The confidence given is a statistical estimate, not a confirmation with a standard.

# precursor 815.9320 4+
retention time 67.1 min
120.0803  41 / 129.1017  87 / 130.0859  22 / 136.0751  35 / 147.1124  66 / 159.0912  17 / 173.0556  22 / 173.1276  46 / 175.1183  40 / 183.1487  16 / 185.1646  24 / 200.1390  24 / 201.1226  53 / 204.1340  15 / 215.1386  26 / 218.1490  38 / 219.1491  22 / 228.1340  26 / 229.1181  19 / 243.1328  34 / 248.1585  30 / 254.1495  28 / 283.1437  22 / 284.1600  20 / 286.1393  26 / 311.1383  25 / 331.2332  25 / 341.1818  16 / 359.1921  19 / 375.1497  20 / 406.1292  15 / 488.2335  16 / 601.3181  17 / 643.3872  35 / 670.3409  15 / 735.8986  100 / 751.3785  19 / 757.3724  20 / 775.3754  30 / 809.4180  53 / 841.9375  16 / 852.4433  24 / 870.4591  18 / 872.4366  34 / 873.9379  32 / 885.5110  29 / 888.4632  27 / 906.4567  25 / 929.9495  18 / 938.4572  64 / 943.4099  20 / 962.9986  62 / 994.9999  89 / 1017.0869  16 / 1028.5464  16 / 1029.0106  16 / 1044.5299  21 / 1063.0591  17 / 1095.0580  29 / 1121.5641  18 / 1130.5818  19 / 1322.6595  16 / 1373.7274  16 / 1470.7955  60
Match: LSTVASTDILATVLEEM[Oxidation]PPFPERESSILAK [99%]
Monoisotopic mass: 3259.6898 Da; Mass error: +2.8 ppm; Matched intensity: 68%; Protein's organism: Homo sapiens; Order not shown by the fragments: L1-S2, T3-D8, P19-I27
Fragment assignments:
y1	147.1124
y2	218.1490
y3	331.2332
y12	1373.7274
y13	1470.7955
y13^2+	735.8986
y14^2+	809.4180
y15^2+	873.9379
y16^2+	938.4572
y17^2+	994.9999
y18^2+	1044.5299
y19^2+	1095.0580
y20^2+	1130.5818
b2	201.1226
b8	775.3754
b9	888.4632
y1-H2O	129.1017
y1-NH3	130.0859
y2-H2O	200.1390
y8-H2O	885.5110
y15-CH4SO^2+	841.9375
y16-CH4SO^2+	906.4567
y16-NH3^2+	929.9495
y17-CH4SO^2+	962.9986
y19-CH4SO^2+	1063.0591
y20-H2O^2+	1121.5641
b3-H2O	284.1600
b8-H2O	757.3724
b9-H2O	870.4591
a2	173.1276
int LE-CO	215.1386
int DI	229.1181
int LE	243.1328
int STVA	359.1921
int ASTD	375.1497
int EEM[Oxidation]	406.1292
F immonium	120.0803

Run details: Material from Homo sapiens was analysed. The proteins had been digested by trypsin. Ion dissociation was performed by HCD.